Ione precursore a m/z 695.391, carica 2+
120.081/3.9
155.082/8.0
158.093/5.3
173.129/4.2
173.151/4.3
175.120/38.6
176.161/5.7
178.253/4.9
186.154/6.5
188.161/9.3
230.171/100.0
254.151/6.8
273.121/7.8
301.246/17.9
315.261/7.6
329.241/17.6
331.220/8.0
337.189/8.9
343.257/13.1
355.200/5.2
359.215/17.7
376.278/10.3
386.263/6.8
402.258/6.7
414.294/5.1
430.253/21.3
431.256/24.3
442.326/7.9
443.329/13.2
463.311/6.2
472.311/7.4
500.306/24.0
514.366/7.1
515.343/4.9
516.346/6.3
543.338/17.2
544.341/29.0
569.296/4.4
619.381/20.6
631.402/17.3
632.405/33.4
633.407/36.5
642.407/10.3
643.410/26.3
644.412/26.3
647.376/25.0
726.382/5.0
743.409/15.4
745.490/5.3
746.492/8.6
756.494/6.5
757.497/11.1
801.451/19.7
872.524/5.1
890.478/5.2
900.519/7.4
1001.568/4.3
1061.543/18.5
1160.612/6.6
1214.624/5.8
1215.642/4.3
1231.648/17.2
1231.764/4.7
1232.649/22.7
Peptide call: [+229.1629]-VGNFPGVTVDR
Certainty: near certain, 99%
PTMs: a TMT 6/10/11-plex tag on the N-terminus | Matched intensity: 43% | Bonds covered: 8 of 10 | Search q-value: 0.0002 | Source protein: Ferrous iron transport protein B (Dhaf_0292, B8G0U1) | Residues: 142-152 | Organism: Desulfitobacterium hafniense | Observed mass: 1388.767 Da | Residues whose order the peaks leave open: P5-G6, V9-D10
Annotated peaks:
120.081	imm. F
158.093	y1-NH3
175.120	y1
230.171	whole tag
254.151	internal-PGV
273.121	y2-NH3
301.246	a1
329.241	b1
355.200	internal-PGVT
386.263	b2
472.311	a3
500.306	b3
569.296	internal-PGVTVD
619.381	a4
647.376	b4
726.382	y7-NH3
743.409	y7
801.451	b6
872.524	a7
890.478	y8
900.519	b7
1001.568	b8
1061.543	y10

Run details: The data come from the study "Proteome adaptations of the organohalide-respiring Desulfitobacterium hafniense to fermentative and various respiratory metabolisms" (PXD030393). The sample was sourced from Desulfitobacterium hafniense DCB-2. Digest: trypsin. Data were collected with HCD fragmentation on Orbitrap Fusion Lumos.